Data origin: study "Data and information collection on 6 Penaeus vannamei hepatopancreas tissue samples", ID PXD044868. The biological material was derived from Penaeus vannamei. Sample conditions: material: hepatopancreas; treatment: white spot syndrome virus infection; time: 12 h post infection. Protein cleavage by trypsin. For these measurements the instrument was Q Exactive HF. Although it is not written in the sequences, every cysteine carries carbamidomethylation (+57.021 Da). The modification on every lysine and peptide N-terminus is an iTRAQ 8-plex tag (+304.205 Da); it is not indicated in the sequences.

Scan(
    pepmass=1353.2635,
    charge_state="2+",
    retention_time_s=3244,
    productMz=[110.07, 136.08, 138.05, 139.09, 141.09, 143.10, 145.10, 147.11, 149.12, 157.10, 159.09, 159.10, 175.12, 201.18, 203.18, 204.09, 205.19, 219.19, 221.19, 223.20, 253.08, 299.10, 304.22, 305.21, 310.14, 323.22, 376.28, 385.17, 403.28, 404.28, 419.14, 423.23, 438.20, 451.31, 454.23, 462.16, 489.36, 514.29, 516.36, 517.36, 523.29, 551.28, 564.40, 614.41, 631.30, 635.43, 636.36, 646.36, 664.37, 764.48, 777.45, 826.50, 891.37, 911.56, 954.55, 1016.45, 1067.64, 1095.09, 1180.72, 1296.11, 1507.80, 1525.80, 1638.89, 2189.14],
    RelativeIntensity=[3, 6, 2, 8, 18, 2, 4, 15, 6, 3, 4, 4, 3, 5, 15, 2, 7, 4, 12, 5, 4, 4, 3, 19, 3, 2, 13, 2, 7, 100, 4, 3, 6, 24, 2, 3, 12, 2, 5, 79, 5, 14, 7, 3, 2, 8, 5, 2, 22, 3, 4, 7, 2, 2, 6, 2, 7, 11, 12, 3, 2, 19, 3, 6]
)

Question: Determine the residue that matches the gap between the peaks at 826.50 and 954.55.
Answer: Gap of 128.05 observed, consistent with residue mass 128.06 for glutamine (Q).

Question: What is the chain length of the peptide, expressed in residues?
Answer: It has 19 residues.

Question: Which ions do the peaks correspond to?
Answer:
404.28	b1
517.36	b2
451.31	y1
664.37	y9++
1525.80	y11
551.28	internal-PPDQI
376.28	a1
489.36	a2
1180.72	b8
1095.09	y17++
635.43	y3
826.50	b5
1067.64	b7
564.40	y2
438.20	internal-PPDQ
2189.14	y17
954.55	b6
1638.89	y12
764.48	y4
614.41	b3
310.14	internal-PPD
423.23	internal-LPPD
454.23	internal-PDQI
385.17	internal-PTGE
911.56	y5
1507.80	y11-H2O

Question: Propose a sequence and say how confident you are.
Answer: VLPPDQIIPTGEETFEALK
Chance of being right: 99%

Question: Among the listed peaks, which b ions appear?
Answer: b1, b2, b3, b5, b6, b7 and b8.